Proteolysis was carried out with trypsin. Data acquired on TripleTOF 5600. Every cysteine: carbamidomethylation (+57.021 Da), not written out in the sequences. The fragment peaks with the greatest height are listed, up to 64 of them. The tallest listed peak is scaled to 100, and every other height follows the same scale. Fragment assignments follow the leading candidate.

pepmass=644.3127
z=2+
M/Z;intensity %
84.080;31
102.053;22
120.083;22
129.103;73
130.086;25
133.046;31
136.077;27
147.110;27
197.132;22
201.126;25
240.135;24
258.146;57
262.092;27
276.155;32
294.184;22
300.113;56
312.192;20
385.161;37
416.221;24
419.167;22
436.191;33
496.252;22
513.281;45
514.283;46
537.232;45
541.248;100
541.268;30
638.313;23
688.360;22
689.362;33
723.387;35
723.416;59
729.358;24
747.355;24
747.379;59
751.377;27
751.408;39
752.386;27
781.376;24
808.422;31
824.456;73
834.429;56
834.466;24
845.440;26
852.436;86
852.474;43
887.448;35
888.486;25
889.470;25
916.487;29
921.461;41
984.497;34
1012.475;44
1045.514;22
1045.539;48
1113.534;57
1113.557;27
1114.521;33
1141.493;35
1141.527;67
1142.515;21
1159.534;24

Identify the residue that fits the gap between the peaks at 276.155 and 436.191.
With a residue mass of 160.031, cysteine (C) with carbamidomethylation matches the gap of 160.036.

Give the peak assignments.
84.080 (imm K-NH3); 129.103 (y1-H2O); 130.086 (y1-NH3); 197.132 (a2); 258.146 (y2-H2O); 276.155 (y2); 294.184 (internal PLT-H2O); 312.192 (internal PLT); 385.161 (b3); 419.167 (y3-NH3); 436.191 (y3); 537.232 (y4); 541.248 (b4); 638.313 (b5); 729.358 (y6-H2O); 747.379 (y6); 751.408 (b6); 834.429 (b7-H2O); 852.436 (b7); 1012.475 (b8); 1045.514 (y8-H2O); 1141.527 (b9)

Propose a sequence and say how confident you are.
1. [-17.0265]-QLCRPLTCEK [secure]

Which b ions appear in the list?
b3, b4, b5, b6, b7, b8 and b9.

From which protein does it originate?
Nucleolar protein 14 (NOP14, P78316), residues 748 to 757.